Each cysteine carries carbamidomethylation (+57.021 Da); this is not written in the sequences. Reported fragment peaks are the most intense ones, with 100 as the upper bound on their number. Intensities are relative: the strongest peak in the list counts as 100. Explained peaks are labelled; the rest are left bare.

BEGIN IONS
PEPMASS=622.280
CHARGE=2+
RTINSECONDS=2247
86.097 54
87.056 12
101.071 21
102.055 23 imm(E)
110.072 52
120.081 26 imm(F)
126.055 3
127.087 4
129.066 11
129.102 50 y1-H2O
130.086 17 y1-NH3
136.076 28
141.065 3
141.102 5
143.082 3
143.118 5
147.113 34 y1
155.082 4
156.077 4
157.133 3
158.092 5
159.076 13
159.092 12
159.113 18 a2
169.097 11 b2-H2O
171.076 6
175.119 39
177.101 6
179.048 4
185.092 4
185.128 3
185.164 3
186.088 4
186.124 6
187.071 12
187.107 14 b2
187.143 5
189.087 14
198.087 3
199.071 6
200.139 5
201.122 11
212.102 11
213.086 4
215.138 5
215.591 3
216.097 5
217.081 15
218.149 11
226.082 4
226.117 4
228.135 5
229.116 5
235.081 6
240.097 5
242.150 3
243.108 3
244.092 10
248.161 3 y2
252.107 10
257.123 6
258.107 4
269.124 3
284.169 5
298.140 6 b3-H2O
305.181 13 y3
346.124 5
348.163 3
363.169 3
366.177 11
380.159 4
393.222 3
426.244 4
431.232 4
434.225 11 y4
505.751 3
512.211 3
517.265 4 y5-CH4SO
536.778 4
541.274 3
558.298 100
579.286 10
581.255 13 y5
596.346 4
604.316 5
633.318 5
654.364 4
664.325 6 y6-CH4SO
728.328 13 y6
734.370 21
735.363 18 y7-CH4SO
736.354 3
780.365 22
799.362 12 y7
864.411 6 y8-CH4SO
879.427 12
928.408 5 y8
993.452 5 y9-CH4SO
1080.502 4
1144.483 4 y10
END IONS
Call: VSEEAFM(ox)EGTK
Estimated confidence: 99%
PTMs: oxidation on M7; Elemental formula: C52H82N12O21S; Explained intensity: 30%; Bonds covered: 10 of 10; Observed mass: 1242.545 Da

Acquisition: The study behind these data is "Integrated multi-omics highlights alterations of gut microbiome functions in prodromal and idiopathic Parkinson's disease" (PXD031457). Recorded for this sample: organism: human gut metagenome; material: feces. Proteins were cut into peptides with trypsin. Note that the instrument was Q Exactive HF.